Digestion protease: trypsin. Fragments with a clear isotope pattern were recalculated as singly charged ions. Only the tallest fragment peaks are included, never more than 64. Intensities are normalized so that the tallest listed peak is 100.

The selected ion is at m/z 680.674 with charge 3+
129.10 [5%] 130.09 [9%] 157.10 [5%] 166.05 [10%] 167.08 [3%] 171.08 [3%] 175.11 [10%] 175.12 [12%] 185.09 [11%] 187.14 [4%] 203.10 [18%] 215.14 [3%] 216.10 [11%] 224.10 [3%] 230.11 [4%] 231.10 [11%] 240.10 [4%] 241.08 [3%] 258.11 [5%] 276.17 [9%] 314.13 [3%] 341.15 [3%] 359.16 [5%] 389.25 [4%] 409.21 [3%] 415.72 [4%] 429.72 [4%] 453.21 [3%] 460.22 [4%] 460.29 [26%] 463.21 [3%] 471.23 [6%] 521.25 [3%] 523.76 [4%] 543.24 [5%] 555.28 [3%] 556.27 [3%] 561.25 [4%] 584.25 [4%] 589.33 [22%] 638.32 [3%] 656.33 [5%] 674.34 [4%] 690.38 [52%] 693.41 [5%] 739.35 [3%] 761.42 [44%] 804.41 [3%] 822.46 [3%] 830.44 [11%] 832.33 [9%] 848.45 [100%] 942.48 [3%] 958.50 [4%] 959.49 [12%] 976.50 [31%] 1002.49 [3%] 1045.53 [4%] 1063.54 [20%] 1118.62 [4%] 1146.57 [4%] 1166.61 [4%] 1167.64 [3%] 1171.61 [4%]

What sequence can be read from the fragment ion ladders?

For precursor m/z 680.674 and charge 3+: neutral mass 2039.000 Da.

y fragments, read from the C-terminus, starting with one water and one proton (19.018):
y1 175.12: +156.10 = R
y2 276.17: +101.05 = T
y3 389.25: +113.08 = L/I
y4 460.29: +71.04 = A
y5 589.33: +129.04 = E
y6 690.38: +101.05 = T
y7 761.42: +71.04 = A
y8 848.45: +87.03 = S
y9 976.50: +128.05 = Q
y10 1063.54: +87.04 = S
Final y -> MH+: 976.47 = an unresolved gap

b ions in order from the N-terminus, measured from a proton (1.007):
b2 203.10: +202.09 = a gap, perhaps A + M, or T + T
b(n) 561.25: +358.15 = an unresolved gap
b(n) 674.34: +113.09 = L/I

Joining the ladders at b 674.34 and y 1063.54: 303.13 = a gap, perhaps M(+15.99) + R

That gives <202.09><358.15>L<303.13>SQSATEALTR; these steps do not settle the rest. Any L could be I.

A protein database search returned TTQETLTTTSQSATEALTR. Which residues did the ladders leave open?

TT accounts for the 202.09 gap (calc. 202.095).
QET accounts for the 358.15 gap (calc. 358.149).
TTT accounts for the 303.13 gap (calc. 303.143).
Whole peptide: calculated 2039.002 Da, measured 2039.000.

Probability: 0.99
Annotated peaks:
175.12	y1
276.17	y2
389.25	y3
460.29	y4
589.33	y5
690.38	y6
761.42	y7
848.45	y8
976.50	y9
1063.54	y10
203.10	b2
561.25	b5
674.34	b6
830.44	y8-H2O
415.72	y8-H2O^2
958.50	y9-H2O
959.49	y9-NH3
1045.53	y10-H2O
523.76	y10-NH3^2
1146.57	y11-H2O
185.09	b2-H2O
543.24	b5-H2O
656.33	b6-H2O
175.11	a2
187.14	internal-TL-CO
215.14	internal-TL
216.10	internal-SQ
230.11	internal-TQ
231.10	internal-ET
240.10	internal-QE-H2O
258.11	internal-QE
341.15	internal-TQE-H2O
359.16	internal-TQE